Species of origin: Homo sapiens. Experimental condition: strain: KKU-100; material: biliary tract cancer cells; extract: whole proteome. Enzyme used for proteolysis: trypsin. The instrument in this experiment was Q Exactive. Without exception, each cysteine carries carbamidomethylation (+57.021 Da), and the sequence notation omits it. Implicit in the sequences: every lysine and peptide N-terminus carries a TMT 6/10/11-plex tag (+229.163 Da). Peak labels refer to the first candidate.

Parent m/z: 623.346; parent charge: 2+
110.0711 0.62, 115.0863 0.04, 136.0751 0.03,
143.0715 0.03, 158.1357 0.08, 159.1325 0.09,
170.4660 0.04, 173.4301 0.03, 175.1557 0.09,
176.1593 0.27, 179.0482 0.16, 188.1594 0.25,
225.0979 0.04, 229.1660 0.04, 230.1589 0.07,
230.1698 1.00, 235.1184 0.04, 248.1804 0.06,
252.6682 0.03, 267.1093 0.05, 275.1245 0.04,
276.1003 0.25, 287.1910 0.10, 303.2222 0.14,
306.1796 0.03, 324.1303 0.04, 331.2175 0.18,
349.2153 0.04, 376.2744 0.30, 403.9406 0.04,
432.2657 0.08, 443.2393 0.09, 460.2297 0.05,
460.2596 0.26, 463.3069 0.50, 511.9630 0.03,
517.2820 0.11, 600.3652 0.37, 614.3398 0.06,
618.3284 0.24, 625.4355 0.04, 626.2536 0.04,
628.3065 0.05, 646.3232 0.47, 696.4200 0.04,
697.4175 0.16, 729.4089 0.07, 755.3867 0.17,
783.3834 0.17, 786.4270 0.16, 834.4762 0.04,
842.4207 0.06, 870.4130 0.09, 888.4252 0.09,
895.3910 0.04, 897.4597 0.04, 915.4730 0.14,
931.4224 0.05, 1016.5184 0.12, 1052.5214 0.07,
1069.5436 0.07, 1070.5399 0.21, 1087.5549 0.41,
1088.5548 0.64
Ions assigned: 230.1698 = intact tag, 110.0711 = imm(H), 463.3069 = y_2, 646.3232 = b_4, 600.3652 = y_3, 376.2744 = y_1, 460.2596 = b_2, 618.3284 = a_4, 331.2175 = b_1, 755.3867 = a_5, 783.3834 = b_5, 786.4270 = y_5, 303.2222 = a_1, 915.4730 = y_6, 517.2820 = b_3, 870.4130 = b_6, 432.2657 = a_2, 729.4089 = y_4, 842.4207 = a_6, 614.3398 = p-H2O²⁺, 267.1093 = int(EH), 628.3065 = b_4-H2O, 897.4597 = y_6-H2O, 324.1303 = int(GEH), 225.0979 = int(HS)
Rank 1: TEGEHSK 99%
Modifications: only the fixed ones
Elemental formula: C47[13C]8H90N12[15N]2O18
Theoretical neutral mass: 1244.6767 Da
Explained intensity: 57%
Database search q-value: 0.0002
Taxon: Homo sapiens
Precursor neutral mass: 1244.677 Da
Order not fixed by the main ion series: none